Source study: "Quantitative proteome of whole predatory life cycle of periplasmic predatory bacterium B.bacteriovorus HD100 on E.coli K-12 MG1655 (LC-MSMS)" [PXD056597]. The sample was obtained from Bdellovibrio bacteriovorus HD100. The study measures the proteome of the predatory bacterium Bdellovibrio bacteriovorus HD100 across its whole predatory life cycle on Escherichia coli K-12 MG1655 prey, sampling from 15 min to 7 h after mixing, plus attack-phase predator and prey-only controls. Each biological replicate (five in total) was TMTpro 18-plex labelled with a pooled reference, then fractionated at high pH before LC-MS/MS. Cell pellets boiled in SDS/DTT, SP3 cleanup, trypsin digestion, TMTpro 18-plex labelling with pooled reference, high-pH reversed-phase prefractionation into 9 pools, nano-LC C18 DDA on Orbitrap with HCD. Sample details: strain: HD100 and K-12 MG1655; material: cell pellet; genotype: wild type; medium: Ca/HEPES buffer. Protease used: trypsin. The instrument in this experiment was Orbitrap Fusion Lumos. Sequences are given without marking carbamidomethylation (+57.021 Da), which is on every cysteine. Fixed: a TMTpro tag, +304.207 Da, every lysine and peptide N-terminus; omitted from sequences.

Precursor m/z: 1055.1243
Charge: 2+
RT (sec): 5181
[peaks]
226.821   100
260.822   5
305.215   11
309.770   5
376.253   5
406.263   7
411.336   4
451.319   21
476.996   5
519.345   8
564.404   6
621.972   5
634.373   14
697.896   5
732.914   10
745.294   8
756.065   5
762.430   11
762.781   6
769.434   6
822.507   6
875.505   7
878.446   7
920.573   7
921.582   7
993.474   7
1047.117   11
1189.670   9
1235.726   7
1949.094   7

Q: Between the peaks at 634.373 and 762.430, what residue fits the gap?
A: The gap amounts to 128.057; the matching residue is glutamine (Q) at residue mass 128.059.

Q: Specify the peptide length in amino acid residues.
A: A total of 13 residues.

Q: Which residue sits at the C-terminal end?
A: Lysine (K)

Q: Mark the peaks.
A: y1 at 451.319; y2 at 564.404; y5 at 920.573; b1 at 406.263; b2 at 519.345; b3 at 634.373; b4 at 762.430; b5 at 875.505; b8 at 1189.670; tag ion at 305.215; y5 isotope at 921.582

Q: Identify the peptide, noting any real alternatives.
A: TIDQITNVVEQIK (very high, 99%)

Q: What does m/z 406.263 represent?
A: The peak at m/z 406.263 comes from b1, that is, the first residue (T), charge 1+.

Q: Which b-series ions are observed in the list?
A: b1, b2, b3, b4, b5 and b8.